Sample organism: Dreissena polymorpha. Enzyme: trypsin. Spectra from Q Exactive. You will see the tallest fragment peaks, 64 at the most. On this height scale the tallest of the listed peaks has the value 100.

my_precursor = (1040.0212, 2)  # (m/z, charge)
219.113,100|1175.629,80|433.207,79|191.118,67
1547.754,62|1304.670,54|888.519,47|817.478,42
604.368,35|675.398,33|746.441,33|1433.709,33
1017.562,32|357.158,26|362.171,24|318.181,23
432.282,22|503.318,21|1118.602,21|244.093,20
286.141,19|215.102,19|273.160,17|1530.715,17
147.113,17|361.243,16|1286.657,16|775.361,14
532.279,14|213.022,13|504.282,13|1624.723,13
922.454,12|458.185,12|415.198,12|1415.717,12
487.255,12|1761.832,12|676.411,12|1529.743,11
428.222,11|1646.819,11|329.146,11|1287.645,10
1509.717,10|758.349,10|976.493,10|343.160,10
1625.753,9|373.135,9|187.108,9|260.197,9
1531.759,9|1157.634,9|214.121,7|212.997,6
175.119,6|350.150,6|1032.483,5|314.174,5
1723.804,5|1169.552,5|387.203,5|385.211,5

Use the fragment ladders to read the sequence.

At charge 2+, a precursor m/z of 1040.0212 gives a neutral mass of 2078.028 Da.

The y series goes from the C-terminus, and its starting value is water plus a proton (19.018):
y1 147.113: +128.095 = K
y2 260.197: +113.084 = L/I
y3 361.243: +101.046 = T
y4 432.282: +71.039 = A
y5 503.318: +71.036 = A
y6 604.368: +101.050 = T
y7 675.398: +71.030 = A
y8 746.441: +71.043 = A
y9 817.478: +71.037 = A
y10 888.519: +71.041 = A
y11 1017.562: +129.043 = E
y12 1118.602: +101.040 = T
y13 1175.629: +57.027 = G
y14 1304.670: +129.041 = E
y15 1433.709: +129.039 = E
y16 1547.754: +114.045 = N
y17 1646.819: +99.065 = V
y18 1761.832: +115.013 = D
Between the last y ion and the whole peptide (MH+): 317.20 = a gap, left open

b series, N-terminal end first, starting from the mass of a proton (1.007):
b2 219.113: +218.106 = a gap that fits A + F (order open)
b3 318.181: +99.068 = V
b4 433.207: +115.026 = D
b5 532.279: +99.072 = V
b7 775.361: +243.082 = a gap that fits D + Q, or E + N, or G + W (order open)

From these steps alone: [218.106]VDVNEEGTEAAAATAATLK. Each L may be isoleucine.

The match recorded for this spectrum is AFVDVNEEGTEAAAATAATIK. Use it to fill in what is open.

218.106: AF, 218.106 by calculation
The whole peptide comes to 2078.017 Da, against 2078.028 measured.

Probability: 99%
Assigned peaks:
147.113  y(1)
260.197  y(2)
361.243  y(3)
432.282  y(4)
503.318  y(5)
604.368  y(6)
675.398  y(7)
746.441  y(8)
817.478  y(9)
888.519  y(10)
1017.562  y(11)
1118.602  y(12)
1175.629  y(13)
1304.670  y(14)
1433.709  y(15)
1547.754  y(16)
1646.819  y(17)
1761.832  y(18)
219.113  b(2)
318.181  b(3)
433.207  b(4)
532.279  b(5)
775.361  b(7)
1286.657  y(14)-H2O
1287.645  y(14)-NH3
1415.717  y(15)-H2O
1529.743  y(16)-H2O
1530.715  y(16)-NH3
922.454  y(19)-NH3(2+)
415.198  b(4)-H2O
191.118  a(2)
504.282  a(5)
187.108  internal VD-CO
215.102  internal VD
244.093  internal NE
329.146  internal DVN
343.160  internal VNE
362.171  internal FVD
373.135  internal NEE
458.185  internal DVNE